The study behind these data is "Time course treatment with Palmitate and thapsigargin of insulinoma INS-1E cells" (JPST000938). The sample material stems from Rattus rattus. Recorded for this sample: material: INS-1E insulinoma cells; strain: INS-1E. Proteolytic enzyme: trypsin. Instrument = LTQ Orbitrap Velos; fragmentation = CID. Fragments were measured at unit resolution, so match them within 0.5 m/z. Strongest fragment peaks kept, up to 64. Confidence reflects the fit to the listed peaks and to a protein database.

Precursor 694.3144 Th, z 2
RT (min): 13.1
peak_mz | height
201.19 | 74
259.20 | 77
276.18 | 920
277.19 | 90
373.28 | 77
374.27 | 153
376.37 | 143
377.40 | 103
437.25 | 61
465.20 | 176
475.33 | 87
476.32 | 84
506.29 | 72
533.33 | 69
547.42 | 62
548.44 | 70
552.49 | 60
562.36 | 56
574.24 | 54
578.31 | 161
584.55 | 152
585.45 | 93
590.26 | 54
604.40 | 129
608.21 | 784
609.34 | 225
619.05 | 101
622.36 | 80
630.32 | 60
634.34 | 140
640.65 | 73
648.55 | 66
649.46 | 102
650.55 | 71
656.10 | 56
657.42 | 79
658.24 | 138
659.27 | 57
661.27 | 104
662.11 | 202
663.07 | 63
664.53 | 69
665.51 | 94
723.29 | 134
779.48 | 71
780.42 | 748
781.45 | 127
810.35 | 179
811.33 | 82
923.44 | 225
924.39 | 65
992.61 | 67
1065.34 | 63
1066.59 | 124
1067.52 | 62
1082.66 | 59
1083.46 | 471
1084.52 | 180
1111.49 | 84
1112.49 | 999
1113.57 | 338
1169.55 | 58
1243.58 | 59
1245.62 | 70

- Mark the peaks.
  276.18 (y2), 608.21 (y5), 723.29 (y6), 810.35 (y7), 923.44 (y8), 465.20 (b1), 578.31 (b2), 665.51 (b3), 780.42 (b4), 1112.49 (b7), 259.20 (y2-17), 373.28 (y3-18), 374.27 (y3-17), 533.33 (y4-18), 590.26 (y5-18), 437.25 (a1), 609.34 (y5 M+1), 781.45 (b4 M+1), 811.33 (y7 M+1), 924.39 (y8 M+1), 1113.57 (b7 M+1)

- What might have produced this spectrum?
  #1 [+304.2054]-C[+57.0215]LSDGC[+57.0215]DTR (0.99)

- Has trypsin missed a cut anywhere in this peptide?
  There are none.